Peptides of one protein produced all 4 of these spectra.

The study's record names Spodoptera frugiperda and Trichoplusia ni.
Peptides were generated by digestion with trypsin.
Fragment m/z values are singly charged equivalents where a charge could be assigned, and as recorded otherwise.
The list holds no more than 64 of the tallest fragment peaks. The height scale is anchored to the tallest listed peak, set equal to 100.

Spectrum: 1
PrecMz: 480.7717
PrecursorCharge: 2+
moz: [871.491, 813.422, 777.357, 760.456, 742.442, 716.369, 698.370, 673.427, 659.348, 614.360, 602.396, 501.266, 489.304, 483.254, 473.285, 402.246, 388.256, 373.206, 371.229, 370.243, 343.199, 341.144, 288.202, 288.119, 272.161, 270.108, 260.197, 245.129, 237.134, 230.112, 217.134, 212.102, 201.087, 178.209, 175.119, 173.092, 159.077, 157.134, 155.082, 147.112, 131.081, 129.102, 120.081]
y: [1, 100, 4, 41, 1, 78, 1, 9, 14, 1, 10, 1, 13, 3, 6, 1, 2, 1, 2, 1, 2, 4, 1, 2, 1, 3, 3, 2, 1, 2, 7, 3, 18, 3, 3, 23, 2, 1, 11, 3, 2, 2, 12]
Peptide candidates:
1. AESALTQLK | 0.99
Fragment matches: 760.456 y7; 173.092 a2; 201.087 b2; 489.304 y4; 673.427 y6; 341.144 b4-18; 260.197 y2; 270.108 b3-18; 147.112 y1; 371.229 y3-17; 129.102 y1-18; 388.256 y3; 288.119 b3; 343.199 internal LTQ; 871.491 y8-18; 272.161 internal SAL; 373.206 internal SALT; 370.243 y3-18; 742.442 y7-18

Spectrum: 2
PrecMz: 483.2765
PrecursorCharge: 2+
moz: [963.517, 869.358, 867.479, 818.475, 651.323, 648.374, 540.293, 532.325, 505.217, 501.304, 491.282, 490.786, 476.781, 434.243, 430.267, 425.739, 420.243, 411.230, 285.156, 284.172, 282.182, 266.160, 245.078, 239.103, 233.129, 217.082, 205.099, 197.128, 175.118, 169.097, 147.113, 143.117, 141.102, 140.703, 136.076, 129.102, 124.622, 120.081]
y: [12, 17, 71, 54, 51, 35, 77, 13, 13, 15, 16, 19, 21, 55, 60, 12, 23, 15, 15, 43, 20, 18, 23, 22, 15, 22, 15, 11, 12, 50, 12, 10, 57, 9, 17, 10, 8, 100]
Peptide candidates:
1. FGLFAPVSK | 0.99
Fragment matches: 120.081 immonium F; 430.267 y4; 818.475 y8; 648.374 y6; 501.304 y5; 205.099 b2; 147.113 y1; 129.102 y1-18

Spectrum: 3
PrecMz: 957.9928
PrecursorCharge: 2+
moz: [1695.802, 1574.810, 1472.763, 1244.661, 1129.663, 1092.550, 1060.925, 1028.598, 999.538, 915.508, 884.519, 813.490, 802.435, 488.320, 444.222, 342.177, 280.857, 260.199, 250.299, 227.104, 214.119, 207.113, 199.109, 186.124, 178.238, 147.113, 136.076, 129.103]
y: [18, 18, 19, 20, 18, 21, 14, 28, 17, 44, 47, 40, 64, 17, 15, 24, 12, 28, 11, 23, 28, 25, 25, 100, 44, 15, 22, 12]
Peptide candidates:
1. NVQTNNDTLLDENAILK | 0.99
Fragment matches: 186.124 a2; 802.435 y7; 915.508 y8; 214.119 b2; 260.199 y2; 1028.598 y9; 342.177 b3; 1244.661 y11; 1472.763 y13; 1129.663 y10; 147.113 y1; 129.103 y1-18

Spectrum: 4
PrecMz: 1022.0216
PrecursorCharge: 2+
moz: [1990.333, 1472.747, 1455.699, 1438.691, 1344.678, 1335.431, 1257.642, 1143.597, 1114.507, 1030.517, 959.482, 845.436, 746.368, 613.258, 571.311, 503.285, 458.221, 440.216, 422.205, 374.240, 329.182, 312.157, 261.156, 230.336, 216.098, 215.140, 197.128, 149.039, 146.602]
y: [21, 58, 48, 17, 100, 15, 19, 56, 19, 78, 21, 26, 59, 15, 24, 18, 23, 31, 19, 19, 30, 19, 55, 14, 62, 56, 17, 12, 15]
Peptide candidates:
1. EISQLQSNLANVNEEINK | 0.99
Fragment matches: 1344.678 y12; 1030.517 y9; 216.098 internal SQ; 746.368 y6; 1472.747 y13; 215.140 a2; 1143.597 y10; 261.156 y2; 1455.699 y13-17; 440.216 b4-18; 329.182 internal ISQ; 845.436 y7; 571.311 b5; 458.221 b4; 959.482 y8; 1257.642 y11; 374.240 y3; 312.157 b3-18; 503.285 y4

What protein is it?
CAP-Gly domain-containing linker protein 1-like isoform X1 (LOC113491690, A0A7E5V8H7, Trichoplusia ni).